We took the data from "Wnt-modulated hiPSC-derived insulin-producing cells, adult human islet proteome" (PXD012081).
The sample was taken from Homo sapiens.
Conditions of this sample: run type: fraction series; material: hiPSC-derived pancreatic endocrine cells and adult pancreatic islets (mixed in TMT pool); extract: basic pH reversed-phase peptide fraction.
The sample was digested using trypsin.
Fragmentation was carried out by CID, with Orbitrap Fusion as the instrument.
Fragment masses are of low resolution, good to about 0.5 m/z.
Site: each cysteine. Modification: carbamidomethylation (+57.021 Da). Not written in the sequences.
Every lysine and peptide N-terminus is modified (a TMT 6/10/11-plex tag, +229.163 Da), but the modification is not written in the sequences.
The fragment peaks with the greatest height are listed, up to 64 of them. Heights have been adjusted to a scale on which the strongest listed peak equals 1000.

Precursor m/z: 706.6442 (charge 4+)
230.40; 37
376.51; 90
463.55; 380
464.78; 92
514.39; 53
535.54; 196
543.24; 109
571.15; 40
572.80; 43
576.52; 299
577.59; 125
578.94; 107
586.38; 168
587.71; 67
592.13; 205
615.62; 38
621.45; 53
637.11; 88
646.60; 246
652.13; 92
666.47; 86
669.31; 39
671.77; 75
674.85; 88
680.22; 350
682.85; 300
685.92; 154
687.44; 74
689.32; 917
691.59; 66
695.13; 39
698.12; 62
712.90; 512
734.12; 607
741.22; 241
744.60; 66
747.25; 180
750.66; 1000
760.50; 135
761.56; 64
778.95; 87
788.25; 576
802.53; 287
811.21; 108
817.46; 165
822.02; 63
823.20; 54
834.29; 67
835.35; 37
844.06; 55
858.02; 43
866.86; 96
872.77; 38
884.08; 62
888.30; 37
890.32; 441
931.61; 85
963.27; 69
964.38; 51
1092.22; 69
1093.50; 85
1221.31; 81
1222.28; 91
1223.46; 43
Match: QLDTFEEEHGKYQALLSK - 99%
Calculated monoisotopic mass: 2822.5423 Da; Error: +1.9 ppm; Bond coverage: 9 of 17; Measured neutral mass: 2822.548 Da; Residues whose order the peaks leave open: Q1-D3, F5-E7, E8-H9, G10-Q13
Peak labels:
230.40; 37 = unassigned
376.51; 90 = y1
463.55; 380 = y2
464.78; 92 = unassigned
514.39; 53 = unassigned
535.54; 196 = unassigned
543.24; 109 = unassigned
571.15; 40 = unassigned
572.80; 43 = unassigned
576.52; 299 = y3
577.59; 125 = y3 isotope
578.94; 107 = unassigned
586.38; 168 = b3
587.71; 67 = unassigned
592.13; 205 = unassigned
615.62; 38 = unassigned
621.45; 53 = unassigned
637.11; 88 = unassigned
646.60; 246 = unassigned
652.13; 92 = unassigned
666.47; 86 = unassigned
669.31; 39 = b4-H2O
671.77; 75 = unassigned
674.85; 88 = unassigned
680.22; 350 = b9++
682.85; 300 = unassigned
685.92; 154 = unassigned
687.44; 74 = b4
689.32; 917 = y4
691.59; 66 = unassigned
695.13; 39 = unassigned
698.12; 62 = unassigned
712.90; 512 = unassigned
734.12; 607 = unassigned
741.22; 241 = unassigned
744.60; 66 = unassigned
747.25; 180 = unassigned
750.66; 1000 = unassigned
760.50; 135 = y5
761.56; 64 = y5 isotope
778.95; 87 = unassigned
788.25; 576 = b16+++
802.53; 287 = unassigned
811.21; 108 = unassigned
817.46; 165 = unassigned
822.02; 63 = unassigned
823.20; 54 = unassigned
834.29; 67 = unassigned
835.35; 37 = unassigned
844.06; 55 = unassigned
858.02; 43 = unassigned
866.86; 96 = y11++
872.77; 38 = unassigned
884.08; 62 = unassigned
888.30; 37 = unassigned
890.32; 441 = unassigned
931.61; 85 = unassigned
963.27; 69 = unassigned
964.38; 51 = unassigned
1092.22; 69 = unassigned
1093.50; 85 = unassigned
1221.31; 81 = unassigned
1222.28; 91 = unassigned
1223.46; 43 = unassigned